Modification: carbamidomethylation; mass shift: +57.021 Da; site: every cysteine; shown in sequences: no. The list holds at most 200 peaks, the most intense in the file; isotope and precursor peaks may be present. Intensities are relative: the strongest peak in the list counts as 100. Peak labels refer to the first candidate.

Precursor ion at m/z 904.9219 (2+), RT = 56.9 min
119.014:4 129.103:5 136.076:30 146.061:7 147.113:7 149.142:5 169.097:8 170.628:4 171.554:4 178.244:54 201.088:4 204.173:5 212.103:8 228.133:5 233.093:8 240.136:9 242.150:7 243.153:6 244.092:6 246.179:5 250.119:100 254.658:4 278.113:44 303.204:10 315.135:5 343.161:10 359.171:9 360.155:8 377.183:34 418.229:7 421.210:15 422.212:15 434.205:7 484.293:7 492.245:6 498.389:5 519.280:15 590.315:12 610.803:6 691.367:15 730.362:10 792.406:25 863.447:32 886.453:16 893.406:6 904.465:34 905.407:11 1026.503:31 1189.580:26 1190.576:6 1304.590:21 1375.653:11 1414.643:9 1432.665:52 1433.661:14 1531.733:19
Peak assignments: y1-H2O = 129.10, imm Y = 136.08, y1 = 147.11, int(VGA) = 228.13, int(GAD) = 244.09, y2 = 246.18, a2 = 250.12, b2 = 278.11, y3 = 303.20, int(VGAD) = 343.16, b3-H2O = 359.17, b3-NH3 = 360.16, b3 = 377.18, y4 = 418.23, b4 = 434.21, y5 = 519.28, y6 = 590.32, y7 = 691.37, y8 = 792.41, y9 = 863.45, y10 = 1026.50, y11 = 1189.58, y11 isotope = 1190.58, y12 = 1304.59, y13 = 1375.65, y14-H2O = 1414.64, y14 = 1432.67, y14 isotope = 1433.66, y15 = 1531.73
Rank 1: NYVGADYYATTATDGVK
Probability correct: 99%
Modifications: none; Chemical formula: C80H117N19O29; Neutral mass: 1807.829 Da

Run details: Sample origin: Moorella thermoacetica ATCC 39073. Proteolysis was carried out with trypsin. Note that the data were acquired on Orbitrap Fusion Lumos with HCD fragmentation.